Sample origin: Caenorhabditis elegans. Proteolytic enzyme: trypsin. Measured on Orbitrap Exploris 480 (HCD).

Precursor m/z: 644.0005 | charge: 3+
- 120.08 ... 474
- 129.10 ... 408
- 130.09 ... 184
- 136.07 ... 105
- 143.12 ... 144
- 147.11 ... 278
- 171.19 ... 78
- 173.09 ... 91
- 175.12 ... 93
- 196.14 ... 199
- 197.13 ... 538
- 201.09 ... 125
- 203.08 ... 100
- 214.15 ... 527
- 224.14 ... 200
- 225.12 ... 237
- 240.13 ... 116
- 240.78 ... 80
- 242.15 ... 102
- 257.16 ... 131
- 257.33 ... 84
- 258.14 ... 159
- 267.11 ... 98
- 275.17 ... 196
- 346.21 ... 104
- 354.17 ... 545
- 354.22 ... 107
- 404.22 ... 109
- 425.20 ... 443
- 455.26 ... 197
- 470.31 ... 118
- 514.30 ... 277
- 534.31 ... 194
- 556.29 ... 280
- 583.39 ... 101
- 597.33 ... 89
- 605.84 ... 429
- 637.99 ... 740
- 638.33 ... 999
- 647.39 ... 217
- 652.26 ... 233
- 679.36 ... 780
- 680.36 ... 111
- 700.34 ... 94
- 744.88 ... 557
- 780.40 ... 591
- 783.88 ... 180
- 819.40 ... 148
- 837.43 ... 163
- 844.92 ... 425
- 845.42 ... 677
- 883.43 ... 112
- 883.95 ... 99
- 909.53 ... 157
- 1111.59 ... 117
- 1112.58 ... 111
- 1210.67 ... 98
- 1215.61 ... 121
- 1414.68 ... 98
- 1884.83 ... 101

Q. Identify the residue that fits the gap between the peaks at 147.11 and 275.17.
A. The two peaks differ by 128.06; this matches glutamine (Q), residue mass 128.06.

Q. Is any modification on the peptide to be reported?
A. No.

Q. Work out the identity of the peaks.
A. imm(F) (120.08), y1-H2O (129.10), y1-NH3 (130.09), y1 (147.11), internal-EA-CO (173.09), internal-EA (201.09), internal-AM (203.08), a2 (214.15), b2-H2O (224.14), b2-NH3 (225.12), internal-PAA (240.13), b2 (242.15), y2-H2O (257.16), y2-NH3 (258.14), y2 (275.17), y3 (346.21), b3-NH3 (354.17), b4-NH3 (425.20), y9++ (455.26), y5 (514.30), y11++ (556.29), y12++ (605.84), precursor-H2O+++ (637.99), precursor-NH3+++ (638.33), y13++ (679.36), b13-NH3++ (700.34), y14++ (744.88), y15++ (780.40), b15-H2O++ (783.88), b7 (819.40), y16++ (844.92), y16++ isotope (845.42), b17-H2O++ (883.43), y9 (909.53), y11 (1111.59)

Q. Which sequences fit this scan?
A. QLEAMFVSDRPAAPAAQK
P(correct): 0.99

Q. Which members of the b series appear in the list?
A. b2 and b7.

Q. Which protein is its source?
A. Piwi domain-containing protein (ppw-1, Q86NJ8), residues 4 to 21.

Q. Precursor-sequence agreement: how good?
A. m/z calculated: 643.9999. Resulting error: +1.0 ppm.